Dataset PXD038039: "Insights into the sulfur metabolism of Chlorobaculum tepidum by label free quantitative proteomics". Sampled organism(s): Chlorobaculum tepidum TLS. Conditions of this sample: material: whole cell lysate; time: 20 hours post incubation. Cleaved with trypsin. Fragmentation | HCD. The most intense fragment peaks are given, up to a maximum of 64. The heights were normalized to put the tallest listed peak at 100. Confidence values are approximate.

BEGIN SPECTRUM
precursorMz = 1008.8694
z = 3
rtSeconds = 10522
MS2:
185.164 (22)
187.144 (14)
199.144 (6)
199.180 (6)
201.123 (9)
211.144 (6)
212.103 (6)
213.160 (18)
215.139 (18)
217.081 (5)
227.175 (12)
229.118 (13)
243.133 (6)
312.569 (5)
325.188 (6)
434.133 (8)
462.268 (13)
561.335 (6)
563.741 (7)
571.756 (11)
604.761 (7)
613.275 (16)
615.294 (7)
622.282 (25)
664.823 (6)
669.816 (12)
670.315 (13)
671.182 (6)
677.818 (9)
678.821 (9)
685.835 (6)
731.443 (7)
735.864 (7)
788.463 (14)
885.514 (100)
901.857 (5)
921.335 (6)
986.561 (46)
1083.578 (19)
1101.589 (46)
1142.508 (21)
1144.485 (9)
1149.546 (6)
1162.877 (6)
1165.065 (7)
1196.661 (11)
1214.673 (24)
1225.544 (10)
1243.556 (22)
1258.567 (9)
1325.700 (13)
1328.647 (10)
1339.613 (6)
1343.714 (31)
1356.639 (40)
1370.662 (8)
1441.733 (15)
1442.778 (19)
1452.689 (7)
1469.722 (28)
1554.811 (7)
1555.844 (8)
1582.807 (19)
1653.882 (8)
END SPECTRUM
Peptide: VLDEANRDNDTLLLVELDTPGGLVSSLR (almost certain, 99%)
PTMs: none | Formula: C129H218N36O47 | Calculated mass: 3023.5775 Da | Explained intensity: 82% | Bond coverage: 15 of 27 | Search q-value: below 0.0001 | Protein's organism: Chlorobaculum tepidum | Precursor neutral mass: 3023.586 Da | Residues whose order the peaks leave open: V1-L2, D3-D10, G22-L23, S25-R28
Peak labels:
- a2, 185.164
- internal TL-CO, 187.144
- internal LL-CO, 199.180
- internal SL, 201.123
- internal PGG, 212.103
- b2, 213.160
- internal TL, 215.139
- internal DT, 217.081
- internal LL, 227.175
- internal LD, 229.118
- internal EL, 243.133
- internal PGGL, 325.188
- y4, 462.268
- y5, 561.335
- b10++, 571.756
- b11-H2O++, 613.275
- b11++, 622.282
- b12-H2O++, 669.816
- b12-NH3++, 670.315
- b12++, 678.821
- y7, 731.443
- y8, 788.463
- y9, 885.514
- y10, 986.561
- y11-H2O, 1083.578
- y11, 1101.589
- b10, 1142.508
- y12-H2O, 1196.661
- y12, 1214.673
- b11-H2O, 1225.544
- b11, 1243.556
- a12, 1328.647
- b12-NH3, 1339.613
- y13, 1343.714
- b12, 1356.639
- a13, 1441.733
- y14, 1442.778
- b13-NH3, 1452.689
- b13, 1469.722
- a14, 1554.811
- b14, 1582.807